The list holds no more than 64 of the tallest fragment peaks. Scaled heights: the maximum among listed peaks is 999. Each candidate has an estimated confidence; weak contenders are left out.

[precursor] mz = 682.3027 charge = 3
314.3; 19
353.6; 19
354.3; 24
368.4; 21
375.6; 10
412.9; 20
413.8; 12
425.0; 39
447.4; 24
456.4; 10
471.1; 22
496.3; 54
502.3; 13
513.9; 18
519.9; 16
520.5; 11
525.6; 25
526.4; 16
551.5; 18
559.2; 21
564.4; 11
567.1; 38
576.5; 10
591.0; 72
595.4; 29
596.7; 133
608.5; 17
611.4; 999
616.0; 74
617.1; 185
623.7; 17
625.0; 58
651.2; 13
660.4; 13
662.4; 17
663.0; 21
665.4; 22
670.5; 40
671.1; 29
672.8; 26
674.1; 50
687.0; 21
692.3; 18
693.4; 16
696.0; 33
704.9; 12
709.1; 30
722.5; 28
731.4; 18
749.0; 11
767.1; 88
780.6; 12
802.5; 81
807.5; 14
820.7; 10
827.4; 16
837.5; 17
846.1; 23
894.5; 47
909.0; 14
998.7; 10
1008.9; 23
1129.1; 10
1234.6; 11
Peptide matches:
#1 QELAAADRT(ph)SAGS(ph)RGPAAR 0.40
#2 QELAAADRTS(ph)AGS(ph)RGPAAR 0.35
#3 QELAAADRT(ph)S(ph)AGSRGPAAR 0.20
The site of the modification is ambiguous.
Observed mass: 2043.886 Da
Marked peaks for the leading candidate:
471.1,y5
674.1,y12++
767.1,y14++
802.5,y15++
894.5,y17++
596.7,y17+++
625.0,y12-H3PO4++
354.3,b3-NH3
617.1,b12-H2O++

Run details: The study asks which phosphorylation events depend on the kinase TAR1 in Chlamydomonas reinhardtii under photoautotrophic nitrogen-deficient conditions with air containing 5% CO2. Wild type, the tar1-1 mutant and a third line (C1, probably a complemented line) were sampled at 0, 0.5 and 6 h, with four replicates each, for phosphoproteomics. Conditions of this sample: organism: Chlamydomonas reinhardtii; material: cells; genotype: tar1-1 mutant; medium: photoautotrophic, nitrogen-deficient, air with 5% CO2. The digestion used trypsin. Acquisition instrument: LTQ Orbitrap. The fragment scans are low resolution (about ±0.5 m/z).